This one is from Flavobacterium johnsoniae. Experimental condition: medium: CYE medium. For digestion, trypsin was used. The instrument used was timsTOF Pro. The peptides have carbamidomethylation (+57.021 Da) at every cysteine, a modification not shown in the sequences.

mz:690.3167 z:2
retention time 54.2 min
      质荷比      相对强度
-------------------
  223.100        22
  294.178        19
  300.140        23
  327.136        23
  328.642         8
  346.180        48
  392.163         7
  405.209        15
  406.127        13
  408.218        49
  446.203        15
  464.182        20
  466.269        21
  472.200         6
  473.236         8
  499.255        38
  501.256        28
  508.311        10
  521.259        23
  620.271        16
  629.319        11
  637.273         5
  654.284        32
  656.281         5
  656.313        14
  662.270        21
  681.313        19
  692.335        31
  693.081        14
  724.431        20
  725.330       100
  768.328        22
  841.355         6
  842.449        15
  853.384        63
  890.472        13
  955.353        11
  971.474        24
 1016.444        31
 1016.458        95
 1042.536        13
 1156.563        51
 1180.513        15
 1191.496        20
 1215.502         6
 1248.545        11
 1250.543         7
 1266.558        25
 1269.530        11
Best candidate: LSYYQADMNFK, high, 99%
Modified residues: none; Mass error: -2.8 ppm; Bonds covered: 8 of 10; Precursor neutral mass: 1378.619 Da; Order not fixed by the main ion series: S2-Y3, F10-K11
Assignments: 294.178 = y2; 346.180 = b3-H2O; 408.218 = y3; 637.273 = y5-NH3; 654.284 = y5; 681.313 = precursor-H2O^2+; 725.330 = y6; 841.355 = b7; 853.384 = y7; 1016.444 = y8; 1215.502 = b10-H2O; 1248.545 = y10-H2O; 1266.558 = y10